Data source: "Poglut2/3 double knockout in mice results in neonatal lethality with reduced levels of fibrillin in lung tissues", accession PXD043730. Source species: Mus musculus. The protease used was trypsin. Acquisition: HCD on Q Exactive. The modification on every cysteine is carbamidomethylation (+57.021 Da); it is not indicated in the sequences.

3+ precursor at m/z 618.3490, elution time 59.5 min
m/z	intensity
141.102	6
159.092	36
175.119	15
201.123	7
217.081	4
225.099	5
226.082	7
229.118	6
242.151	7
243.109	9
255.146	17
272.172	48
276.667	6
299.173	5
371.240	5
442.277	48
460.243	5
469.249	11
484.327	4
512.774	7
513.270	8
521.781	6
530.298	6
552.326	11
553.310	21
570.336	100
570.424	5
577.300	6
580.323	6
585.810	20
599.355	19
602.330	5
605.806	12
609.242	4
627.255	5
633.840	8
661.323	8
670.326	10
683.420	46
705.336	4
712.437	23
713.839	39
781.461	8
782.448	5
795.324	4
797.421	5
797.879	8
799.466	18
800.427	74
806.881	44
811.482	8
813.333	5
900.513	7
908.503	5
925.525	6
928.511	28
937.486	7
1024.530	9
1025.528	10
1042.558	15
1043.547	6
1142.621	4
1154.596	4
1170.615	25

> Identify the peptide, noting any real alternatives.
LTRLDLSENQIQGIPR
Estimated confidence: very high
Could also be: none in contention

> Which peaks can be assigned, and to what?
[(175.119, "y1"), (201.123, "LS internal"), (217.081, "SE internal"), (229.118, "LD internal"), (243.109, "NQ internal"), (255.146, "y2-NH3"), (272.172, "y2"), (299.173, "IQG internal"), (371.240, "b3"), (442.277, "y4"), (484.327, "b4"), (512.774, "b9-H2O^2+"), (513.270, "b9-NH3^2+"), (521.781, "b9^2+"), (553.310, "y5-NH3"), (570.336, "y5"), (577.300, "b10-NH3^2+"), (585.810, "b10^2+"), (599.355, "b5"), (633.840, "b11-NH3^2+"), (683.420, "y6"), (712.437, "b6"), (781.461, "b7-H2O"), (782.448, "b7-NH3"), (799.466, "b7"), (811.482, "y7"), (900.513, "a8"), (908.503, "y8-NH3"), (925.525, "y8"), (928.511, "b8"), (1025.528, "b9-NH3"), (1042.558, "b9"), (1142.621, "a10"), (1170.615, "b10")]
Looks chimeric with: AGIWSEWSHPTAASTPR (3+), giving b3 242.151, y6 602.330, y8 800.427, y9 937.486